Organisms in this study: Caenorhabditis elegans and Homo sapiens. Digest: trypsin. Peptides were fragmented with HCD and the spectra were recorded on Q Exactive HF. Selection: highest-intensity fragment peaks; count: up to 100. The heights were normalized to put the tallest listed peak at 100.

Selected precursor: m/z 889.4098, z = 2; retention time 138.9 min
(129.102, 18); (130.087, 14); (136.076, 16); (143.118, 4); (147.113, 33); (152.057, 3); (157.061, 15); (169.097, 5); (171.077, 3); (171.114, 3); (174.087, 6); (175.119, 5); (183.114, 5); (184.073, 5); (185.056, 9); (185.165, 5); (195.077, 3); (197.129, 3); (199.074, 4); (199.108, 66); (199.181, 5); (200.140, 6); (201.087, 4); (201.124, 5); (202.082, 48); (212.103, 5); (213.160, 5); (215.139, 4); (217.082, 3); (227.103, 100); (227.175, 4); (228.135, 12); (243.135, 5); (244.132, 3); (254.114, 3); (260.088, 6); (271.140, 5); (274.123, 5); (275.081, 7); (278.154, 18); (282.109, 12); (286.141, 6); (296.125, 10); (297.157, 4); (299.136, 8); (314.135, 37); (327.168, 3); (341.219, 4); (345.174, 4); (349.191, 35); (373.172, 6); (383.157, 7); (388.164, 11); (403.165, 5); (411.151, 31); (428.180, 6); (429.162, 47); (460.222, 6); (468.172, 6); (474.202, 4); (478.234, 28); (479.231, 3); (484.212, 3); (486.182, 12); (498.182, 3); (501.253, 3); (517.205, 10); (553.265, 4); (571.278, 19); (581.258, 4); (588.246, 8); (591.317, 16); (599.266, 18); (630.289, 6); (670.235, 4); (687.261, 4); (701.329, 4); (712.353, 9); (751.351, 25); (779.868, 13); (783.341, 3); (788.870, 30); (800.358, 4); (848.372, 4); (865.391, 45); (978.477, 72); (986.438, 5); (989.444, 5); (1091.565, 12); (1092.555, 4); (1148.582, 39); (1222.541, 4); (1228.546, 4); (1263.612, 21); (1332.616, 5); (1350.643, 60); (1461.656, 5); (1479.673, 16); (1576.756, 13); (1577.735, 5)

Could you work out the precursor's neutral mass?
M = (m/z − 1.00728) × 2 = 1776.805 Da.

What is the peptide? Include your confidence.
- SNPESDGILNC[+57.0215]LEAMK: 99%

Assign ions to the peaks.
129.102 y1-H2O
130.087 y1-NH3
143.118 int GI-CO
147.113 y1
171.114 int GI
174.087 a2
184.073 b2-H2O
185.056 b2-NH3
199.108 int PE-CO
199.181 int IL-CO
200.140 int LN-CO
201.087 int EA
202.082 b2
212.103 int NP
215.139 int LE-CO
217.082 int ES
227.103 int PE
227.175 int IL
228.135 int LN
243.135 int LE
260.088 int SDG
271.140 a3
274.123 int C[+57.0215]L
275.081 int NC[+57.0215]
278.154 y2
282.109 b3-NH3
286.141 int DGI
296.125 int PES-H2O
299.136 b3
314.135 int PES
341.219 int ILN
349.191 y3
373.172 int SDGI
388.164 int LNC[+57.0215]
403.165 int C[+57.0215]LE
411.151 b4-NH3
428.180 b4
429.162 int PESD
460.222 y4-H2O
474.202 int C[+57.0215]LEA
478.234 y4
486.182 int PESDG
498.182 b5-NH3
501.253 int ILNC[+57.0215]
517.205 int NC[+57.0215]LE
591.317 y5
599.266 int PESDGI
670.235 b7-NH3
687.261 b7
751.351 y6
779.868 y14-H2O++
788.870 y14++
848.372 y7-NH3
865.391 y7
978.477 y8
1091.565 y9
1148.582 y10
1263.612 y11
1350.643 y12
1479.673 y13

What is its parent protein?
ER membrane protein complex subunit 2 (emc-2, O76630, Caenorhabditis elegans), residues 273 to 288.